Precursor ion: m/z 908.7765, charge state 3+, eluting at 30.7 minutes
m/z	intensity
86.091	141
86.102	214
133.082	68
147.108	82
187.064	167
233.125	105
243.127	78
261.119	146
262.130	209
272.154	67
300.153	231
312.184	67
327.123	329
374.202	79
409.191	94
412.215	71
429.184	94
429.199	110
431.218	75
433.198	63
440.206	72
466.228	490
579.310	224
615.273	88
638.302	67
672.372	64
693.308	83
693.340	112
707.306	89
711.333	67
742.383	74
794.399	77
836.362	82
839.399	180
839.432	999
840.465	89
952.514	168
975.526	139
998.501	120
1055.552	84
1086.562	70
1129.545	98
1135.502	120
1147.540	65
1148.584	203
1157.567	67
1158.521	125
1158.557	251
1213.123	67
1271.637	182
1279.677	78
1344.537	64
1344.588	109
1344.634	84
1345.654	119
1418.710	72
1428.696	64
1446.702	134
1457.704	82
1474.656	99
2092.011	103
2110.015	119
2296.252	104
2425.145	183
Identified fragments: 147.108: y1; 262.130: y2; 466.228: y4; 579.310: y5; 742.383: y6; 839.432: y7; 952.514: y8; 975.526: y17 2+; 2110.015: y18; 1055.552: y18 2+; 1148.584: y19 2+; 2425.145: y20; 1213.123: y20 2+; 187.064: b2; 300.153: b3; 429.199: b4; 615.273: b5; 1135.502: b9; 1345.654: b11; 1446.702: b12; 1158.557: b20 2+; 2092.011: y18-H2O; 1428.696: b12-H2O; 272.154: a3; 233.125: internal-PY-CO; 261.119: internal-PY; 374.202: internal-IPY
Interpretation: DAIEWC[Carbamidomethyl]GFRPLTPNDIPYLGFDK [99%]
Modifications: carbamidomethylation on C6
Formula: C126H182N30O36S
Monoisotopic mass: 2723.3054 Da
Precursor mass error: +0.8 ppm
Intensity explained: 57%
Bond coverage: 16 of 22
Measured neutral mass: 2723.308 Da
Residues the ladder does not order: D1-A2, G7-R9, P10-L11, P13-D15

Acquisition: Experimental condition: organism: Helicobacter pylori. The peptides come from proteins digested with trypsin.